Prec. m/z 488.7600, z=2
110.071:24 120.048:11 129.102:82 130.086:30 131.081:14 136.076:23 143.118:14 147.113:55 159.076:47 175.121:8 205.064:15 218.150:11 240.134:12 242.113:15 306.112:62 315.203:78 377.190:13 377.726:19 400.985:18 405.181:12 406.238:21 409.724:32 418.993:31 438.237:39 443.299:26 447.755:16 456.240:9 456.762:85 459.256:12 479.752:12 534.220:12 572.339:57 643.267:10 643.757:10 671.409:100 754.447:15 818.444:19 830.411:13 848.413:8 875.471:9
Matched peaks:
147.11: y1 +K
218.15: y2 +A
315.20: y3 +P
443.30: y4 +K
572.34: y5 +E
671.41: y6 +V
818.44: y7 +M[Oxidation]
409.72: y7^2
875.47: y8 +G
438.24: y8^2
159.08: b2 +TG
306.11: b3 +M[Oxidation]
405.18: b4 +V
534.22: b5 +E
830.41: b8 +KPA
129.10: y1-18
130.09: y1-17
754.45: y7-64
377.73: y7-64^2
406.24: y8-64^2
242.11: b3-64
131.08: a2
456.76: parent-64^2
479.75: parent-18^2
205.06: internal-GM[Oxidation]
Possible sequences: {"TGM[Oxidation]VEKPAK": 0.99}
Formula: C41H73N11O14S; Mass error: -0.5 ppm; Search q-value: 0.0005

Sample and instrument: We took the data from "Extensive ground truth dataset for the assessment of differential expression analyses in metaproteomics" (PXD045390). Proteins were digested with trypsin. Mass spectrometer: Orbitrap Exploris 480. Fragmentation method: HCD.